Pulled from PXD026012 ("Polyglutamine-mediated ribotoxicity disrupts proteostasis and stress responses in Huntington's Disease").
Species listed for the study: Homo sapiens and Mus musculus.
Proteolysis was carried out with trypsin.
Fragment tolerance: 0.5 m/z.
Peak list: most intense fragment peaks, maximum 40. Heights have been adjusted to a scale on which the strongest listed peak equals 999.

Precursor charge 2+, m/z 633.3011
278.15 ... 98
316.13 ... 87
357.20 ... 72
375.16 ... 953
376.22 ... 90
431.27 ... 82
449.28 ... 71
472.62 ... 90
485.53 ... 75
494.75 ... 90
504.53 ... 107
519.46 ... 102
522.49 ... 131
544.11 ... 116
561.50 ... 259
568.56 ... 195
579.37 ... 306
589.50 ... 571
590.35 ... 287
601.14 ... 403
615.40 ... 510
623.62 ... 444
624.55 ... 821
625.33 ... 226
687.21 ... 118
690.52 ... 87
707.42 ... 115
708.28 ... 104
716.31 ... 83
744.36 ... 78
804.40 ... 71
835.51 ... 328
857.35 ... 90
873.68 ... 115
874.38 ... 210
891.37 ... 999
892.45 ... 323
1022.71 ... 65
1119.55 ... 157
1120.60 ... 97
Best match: SGGNDKQGFPMK [0.99]
PTMs: none; Theoretical neutral mass: 1264.5870 Da; Bonds covered: 8 of 11; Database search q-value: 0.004; Measured neutral mass: 1264.588 Da; Termini: one end was not made by the enzyme
Ions assigned:
| m/z | ion |
|---|---|
| 278.15 | y2 |
| 316.13 | b4 |
| 357.20 | y3-H2O |
| 375.16 | y3 |
| 376.22 | y3 isotope |
| 431.27 | b5 |
| 494.75 | b10++ |
| 522.49 | y4 |
| 561.50 | y10++ or y5-H2O |
| 579.37 | y5 |
| 624.55 | precursor-H2O++ |
| 687.21 | b7 |
| 707.42 | y6 |
| 744.36 | b8 |
| 835.51 | y7 |
| 874.38 | b9-NH3 |
| 891.37 | b9 |
| 892.45 | b9 isotope |
| 1119.55 | b11 |
| 1120.60 | b11 isotope |